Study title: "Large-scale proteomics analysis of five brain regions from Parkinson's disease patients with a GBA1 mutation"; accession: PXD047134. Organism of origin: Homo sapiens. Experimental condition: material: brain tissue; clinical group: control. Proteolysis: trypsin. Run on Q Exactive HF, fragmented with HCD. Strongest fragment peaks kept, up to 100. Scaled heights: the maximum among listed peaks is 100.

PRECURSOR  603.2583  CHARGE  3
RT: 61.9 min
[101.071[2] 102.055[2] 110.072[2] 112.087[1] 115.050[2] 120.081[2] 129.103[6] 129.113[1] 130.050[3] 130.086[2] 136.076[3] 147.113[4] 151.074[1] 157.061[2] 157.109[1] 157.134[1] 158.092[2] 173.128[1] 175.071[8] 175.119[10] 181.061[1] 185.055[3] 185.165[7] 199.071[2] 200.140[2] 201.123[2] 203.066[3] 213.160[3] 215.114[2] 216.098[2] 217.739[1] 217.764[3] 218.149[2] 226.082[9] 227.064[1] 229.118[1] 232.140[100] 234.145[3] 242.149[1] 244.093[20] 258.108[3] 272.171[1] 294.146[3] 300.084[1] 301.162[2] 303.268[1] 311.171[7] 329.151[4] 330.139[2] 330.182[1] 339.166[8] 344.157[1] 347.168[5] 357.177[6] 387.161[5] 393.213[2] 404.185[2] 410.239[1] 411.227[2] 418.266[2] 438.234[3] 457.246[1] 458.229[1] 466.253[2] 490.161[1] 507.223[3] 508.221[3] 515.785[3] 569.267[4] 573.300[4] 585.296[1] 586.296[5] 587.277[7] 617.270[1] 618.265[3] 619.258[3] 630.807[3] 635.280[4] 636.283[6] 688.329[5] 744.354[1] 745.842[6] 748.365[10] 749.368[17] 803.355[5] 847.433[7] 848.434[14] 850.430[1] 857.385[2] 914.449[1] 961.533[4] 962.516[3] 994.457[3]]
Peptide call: DSDDDDDVAVTVDRDR
ID confidence: fairly confident, 90%
Mods: none | Molecular formula: C69H110N22O35 | Calculated monoisotopic mass: 1806.7504 Da | Share of listed intensity explained: 15% | Backbone bonds with an ion: 8 of 15 | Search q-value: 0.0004 | Protein: Syntaxin-1A (STX1A, Q16623) | Location: 13-28 | Species: Homo sapiens | Observed mass: 1806.753 Da
Peak assignments: 175.119 is y1, 466.253 is y8++, 515.785 is y9++, 573.300 is y10++, 630.807 is y11++, 688.329 is y12++, 745.842 is y13++, 803.355 is y14++, 203.066 is b2, 157.109 is y1-H2O, 158.092 is y1-NH3, 215.114 is y3-NH3++, 457.246 is y8-H2O++, 185.055 is b2-H2O, 300.084 is b3-H2O, 175.071 is a2, 112.087 is R-NH3 immonium, 129.113 is R immonium
Further peaks fit a co-eluting peptide: ENIVIQC(cam)EAK/2 at m/z 602.31, with 147.113 is y1, 218.149 is y2, 244.093 is b2, 357.177 is b3, 507.223 is y4, 635.280 is y5, 748.365 is y6, 847.433 is y7